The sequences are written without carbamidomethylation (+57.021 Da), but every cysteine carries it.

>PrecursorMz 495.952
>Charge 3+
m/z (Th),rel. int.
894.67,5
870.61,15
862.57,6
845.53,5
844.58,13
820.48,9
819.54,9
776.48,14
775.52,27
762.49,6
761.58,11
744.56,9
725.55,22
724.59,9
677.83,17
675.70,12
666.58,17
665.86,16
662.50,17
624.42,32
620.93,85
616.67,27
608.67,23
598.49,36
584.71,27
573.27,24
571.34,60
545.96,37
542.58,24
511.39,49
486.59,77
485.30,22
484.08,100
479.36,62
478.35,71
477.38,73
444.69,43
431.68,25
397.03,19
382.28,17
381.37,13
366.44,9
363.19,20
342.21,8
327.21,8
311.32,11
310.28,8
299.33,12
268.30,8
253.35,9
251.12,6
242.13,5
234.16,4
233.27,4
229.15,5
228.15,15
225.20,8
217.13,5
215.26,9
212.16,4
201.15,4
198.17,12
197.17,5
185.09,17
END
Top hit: LNVTAVYTIEQVK(+8)
Estimated probability: 0.99
Molecular formula: C61[13C]6H112N14[15N]2O21
Share of listed intensity explained: 26%
Cleavages seen: 8 of 12
Species: Staphylococcus aureus
Order not shown by the fragments: L1-N2, T4-V6, Q11-V12
Peaks accounted for:
b2: 228.15
a3: 299.33
b3-NH3: 310.28
b3: 327.21
y6++: 363.19
b7++: 381.37
y3: 382.28
b8++: 431.68
y7++: 444.69
y4: 511.39
b6: 598.49
y5: 624.42
b12++: 666.58
y6: 725.55
b7: 761.58
b7 iso1: 762.49
b8-H2O: 844.58
b8: 862.57

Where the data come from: Source species: Staphylococcus aureus subsp. aureus str. Newman. The sample: strain: Newman; material: cells; medium: chemically defined medium without methionine; treatment: methionine addition after methionine deprivation; dose: 10 mM methionine. Proteins were digested with trypsin. Fragment tolerance: 0.5 m/z.